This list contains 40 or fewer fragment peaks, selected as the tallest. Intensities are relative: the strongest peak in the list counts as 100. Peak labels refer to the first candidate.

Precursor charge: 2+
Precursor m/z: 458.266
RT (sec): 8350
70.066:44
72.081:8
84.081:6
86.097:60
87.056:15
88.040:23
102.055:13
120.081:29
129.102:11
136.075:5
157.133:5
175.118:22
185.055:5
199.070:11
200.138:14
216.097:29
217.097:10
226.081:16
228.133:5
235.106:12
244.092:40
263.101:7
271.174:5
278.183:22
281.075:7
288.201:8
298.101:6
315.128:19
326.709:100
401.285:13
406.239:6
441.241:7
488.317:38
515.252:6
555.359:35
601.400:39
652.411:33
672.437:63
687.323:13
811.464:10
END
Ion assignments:
86.097: imm L/I
87.056: a1
102.055: imm E
175.118: y1
216.097: a2
226.081: b2-H2O
244.092: b2
271.174: y2-NH3
288.201: y2
298.101: b3-NH3
315.128: b3
401.285: y3
488.317: y4
601.400: y5
672.437: y6
Assignment: NEALSLLR
How sure: almost certain, 99%
Elemental formula: C39H70N12O13 | Bonds covered: 6 of 7 | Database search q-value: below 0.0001

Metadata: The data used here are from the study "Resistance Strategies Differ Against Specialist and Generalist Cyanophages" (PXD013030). Conditions of this sample: organism: Synechococcus; treatment: cyanophage infection. Enzyme used for proteolysis: trypsin. MS/MS on Q Exactive, fragmentation by HCD.